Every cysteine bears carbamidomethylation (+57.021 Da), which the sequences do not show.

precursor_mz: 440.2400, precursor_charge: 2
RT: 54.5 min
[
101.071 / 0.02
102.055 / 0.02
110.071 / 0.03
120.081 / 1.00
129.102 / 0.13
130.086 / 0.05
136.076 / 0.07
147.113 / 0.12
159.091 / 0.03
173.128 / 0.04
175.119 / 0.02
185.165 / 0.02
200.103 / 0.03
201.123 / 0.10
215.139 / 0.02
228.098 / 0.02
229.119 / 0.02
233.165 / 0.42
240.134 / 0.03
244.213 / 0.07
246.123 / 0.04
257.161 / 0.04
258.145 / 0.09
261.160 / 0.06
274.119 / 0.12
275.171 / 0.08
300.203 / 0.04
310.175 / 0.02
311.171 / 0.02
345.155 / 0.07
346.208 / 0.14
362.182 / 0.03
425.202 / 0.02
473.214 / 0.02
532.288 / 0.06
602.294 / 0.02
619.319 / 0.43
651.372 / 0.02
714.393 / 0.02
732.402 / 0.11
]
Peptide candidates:
- FLSWAQK (prob. 0.99)
Mods: none
Chemical formula: C43H62N10O10
Error: +0.5 ppm
Share of listed intensity explained: 88%
Bonds covered: 6 of 6
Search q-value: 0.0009
Taxon: Entamoeba histolytica
Peak identities: 147.11 = y1 +K | 275.17 = y2 +Q | 346.21 = y3 +A | 532.29 = y4 +W | 619.32 = y5 +S | 732.40 = y6 +L | 261.16 = b2 +FL | 129.10 = y1-H2O | 130.09 = y1-NH3 | 257.16 = y2-H2O | 258.15 = y2-NH3 | 602.29 = y5-NH3 | 714.39 = y6-H2O | 233.17 = a2 | 173.13 = internal LS-CO | 200.10 = internal AQ | 201.12 = internal LS | 246.12 = internal SW-CO | 274.12 = internal SW | 345.16 = internal SWA | 473.21 = internal SWAQ | 101.07 = immonium Q | 120.08 = immonium F | 159.09 = immonium W

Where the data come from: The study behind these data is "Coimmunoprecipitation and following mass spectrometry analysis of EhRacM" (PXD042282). The sample was sourced from Entamoeba histolytica HM-1:IMSS. Sample details: strain: HM-1:IMSS; material: trophozoites; genotype: empty vector (pEhEx-HA mock); treatment: DSP crosslinking; medium: BIS medium; extract: anti-HA co-immunoprecipitation eluate. The proteins had been digested by trypsin. The spectra were recorded on Orbitrap Fusion Lumos.